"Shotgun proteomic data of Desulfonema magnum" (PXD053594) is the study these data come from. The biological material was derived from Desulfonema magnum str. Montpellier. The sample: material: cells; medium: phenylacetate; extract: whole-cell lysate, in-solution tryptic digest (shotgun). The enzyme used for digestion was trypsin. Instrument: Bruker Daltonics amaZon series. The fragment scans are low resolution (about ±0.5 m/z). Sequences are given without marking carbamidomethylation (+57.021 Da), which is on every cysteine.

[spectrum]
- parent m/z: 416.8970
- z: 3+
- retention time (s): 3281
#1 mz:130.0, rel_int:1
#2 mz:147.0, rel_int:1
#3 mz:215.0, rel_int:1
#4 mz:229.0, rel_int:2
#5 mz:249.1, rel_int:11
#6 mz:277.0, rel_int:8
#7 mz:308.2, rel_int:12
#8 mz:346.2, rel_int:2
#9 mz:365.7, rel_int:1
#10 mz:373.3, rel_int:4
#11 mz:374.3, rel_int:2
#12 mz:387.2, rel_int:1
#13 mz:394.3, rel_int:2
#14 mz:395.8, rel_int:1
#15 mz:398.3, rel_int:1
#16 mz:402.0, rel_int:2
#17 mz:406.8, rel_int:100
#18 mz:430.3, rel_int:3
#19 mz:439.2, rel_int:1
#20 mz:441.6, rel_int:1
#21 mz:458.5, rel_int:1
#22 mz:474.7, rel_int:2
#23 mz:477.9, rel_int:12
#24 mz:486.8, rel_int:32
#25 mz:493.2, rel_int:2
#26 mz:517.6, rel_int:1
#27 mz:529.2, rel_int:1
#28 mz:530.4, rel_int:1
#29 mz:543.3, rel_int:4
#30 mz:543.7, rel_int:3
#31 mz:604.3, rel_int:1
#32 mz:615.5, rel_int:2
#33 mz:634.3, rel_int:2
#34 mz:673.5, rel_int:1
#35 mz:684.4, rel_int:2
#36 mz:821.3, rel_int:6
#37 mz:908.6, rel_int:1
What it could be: {"YIELDGKPSVK": "99%"}
Share of listed intensity explained: 35% | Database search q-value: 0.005 | Organism: Desulfonema magnum | Neutral mass: 1247.669 Da
Marked peaks: a2 at 249.1, b2 at 277.0, y6^2 at 308.2, y4 at 430.3, y9-H2O^2 at 477.9, y9^2 at 486.8, b5 at 634.3